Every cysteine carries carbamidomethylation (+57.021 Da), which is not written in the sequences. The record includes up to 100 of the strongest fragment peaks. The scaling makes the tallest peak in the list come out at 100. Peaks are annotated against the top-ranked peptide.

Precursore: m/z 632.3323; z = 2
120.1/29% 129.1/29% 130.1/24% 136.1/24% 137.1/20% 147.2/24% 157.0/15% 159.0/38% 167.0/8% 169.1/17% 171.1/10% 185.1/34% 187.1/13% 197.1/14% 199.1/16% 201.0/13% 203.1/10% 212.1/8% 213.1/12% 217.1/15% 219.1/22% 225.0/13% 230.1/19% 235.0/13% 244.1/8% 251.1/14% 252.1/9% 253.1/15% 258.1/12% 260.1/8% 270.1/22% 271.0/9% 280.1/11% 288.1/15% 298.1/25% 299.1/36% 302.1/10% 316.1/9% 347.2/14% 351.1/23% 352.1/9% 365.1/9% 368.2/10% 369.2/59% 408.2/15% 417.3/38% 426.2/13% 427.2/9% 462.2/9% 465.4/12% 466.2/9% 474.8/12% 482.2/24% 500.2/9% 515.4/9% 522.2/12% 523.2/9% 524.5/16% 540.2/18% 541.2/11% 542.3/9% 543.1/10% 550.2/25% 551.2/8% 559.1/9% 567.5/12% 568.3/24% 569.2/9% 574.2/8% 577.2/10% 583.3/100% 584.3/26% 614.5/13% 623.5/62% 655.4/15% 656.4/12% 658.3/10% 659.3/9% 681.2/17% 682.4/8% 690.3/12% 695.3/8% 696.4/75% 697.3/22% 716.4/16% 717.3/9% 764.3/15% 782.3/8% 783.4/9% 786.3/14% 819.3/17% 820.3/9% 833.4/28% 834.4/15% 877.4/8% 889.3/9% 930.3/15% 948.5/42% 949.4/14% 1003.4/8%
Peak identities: y1 = 185.1 | b2-H2O = 199.1 | b2 = 217.1 | a3 = 288.1 | b3-H2O = 298.1 | b3 = 316.1 | y3 = 369.2 | y7++ = 417.3 | y4 = 482.2 | y9++ = 524.5 | b5-H2O = 550.2 | b5-H2O isotope = 551.2 | b5 = 568.3 | b5 isotope = 569.2 | y5 = 583.3 | y5 isotope = 584.3 | prec-H2O++ = 623.5 | b6 = 681.2 | b6 isotope = 682.4 | y6 = 696.4 | y6 isotope = 697.3 | b7-H2O = 764.3 | b7 = 782.3 | y7 = 833.4 | y7 isotope = 834.4 | b8-H2O = 877.4 | y8 = 948.5 | y8 isotope = 949.4
Rank 1: ESVDHLTIPSR[Label:13C(6)15N(4)] [very high]
Theoretical neutral mass: 1262.6494 Da; Protein's organism: Homo sapiens; Precursor neutral mass: 1262.650 Da

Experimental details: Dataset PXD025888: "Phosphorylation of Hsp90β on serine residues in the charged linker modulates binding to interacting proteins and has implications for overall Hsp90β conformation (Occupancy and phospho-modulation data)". The sample under study is from Homo sapiens. Note that the instrument was Orbitrap Fusion. Fragment tolerance: 0.5 m/z.